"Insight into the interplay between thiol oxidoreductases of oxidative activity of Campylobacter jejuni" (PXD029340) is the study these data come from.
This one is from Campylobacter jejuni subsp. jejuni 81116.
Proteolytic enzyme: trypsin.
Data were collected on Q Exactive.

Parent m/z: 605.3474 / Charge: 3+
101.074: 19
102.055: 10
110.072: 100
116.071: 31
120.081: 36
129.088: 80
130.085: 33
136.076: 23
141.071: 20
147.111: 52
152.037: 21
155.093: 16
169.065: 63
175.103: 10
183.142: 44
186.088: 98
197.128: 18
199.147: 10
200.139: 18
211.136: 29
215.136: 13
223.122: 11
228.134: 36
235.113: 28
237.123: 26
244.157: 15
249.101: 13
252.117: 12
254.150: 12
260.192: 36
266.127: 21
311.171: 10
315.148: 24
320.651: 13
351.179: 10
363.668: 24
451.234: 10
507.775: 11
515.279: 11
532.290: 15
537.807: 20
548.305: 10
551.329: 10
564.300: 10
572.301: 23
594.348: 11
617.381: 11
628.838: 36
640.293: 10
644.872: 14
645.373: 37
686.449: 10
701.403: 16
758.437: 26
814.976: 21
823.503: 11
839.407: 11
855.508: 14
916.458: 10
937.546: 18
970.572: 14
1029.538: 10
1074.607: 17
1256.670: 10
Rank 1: GQLNLTLHNHALEILK
Confidence: secure
Formula: C81H136N24O23; Theoretical neutral mass: 1813.0210 Da; Explained intensity: 30%; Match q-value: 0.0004; Neutral mass: 1813.020 Da; Order not fixed by the main ion series: G1-Q2, N4-L5, A11-L15
Annotation: 110.072: immonium H | 186.088: b2 | 147.111: y1 | 130.085: y1-NH3 | 758.437: y13++ | 814.976: y14++ | 537.807: y9++ | 937.546: y8 | 1074.607: y9 | 644.872: y11++ | 823.503: y7 | 594.348: y10++ | 686.449: y6 | 102.055: immonium E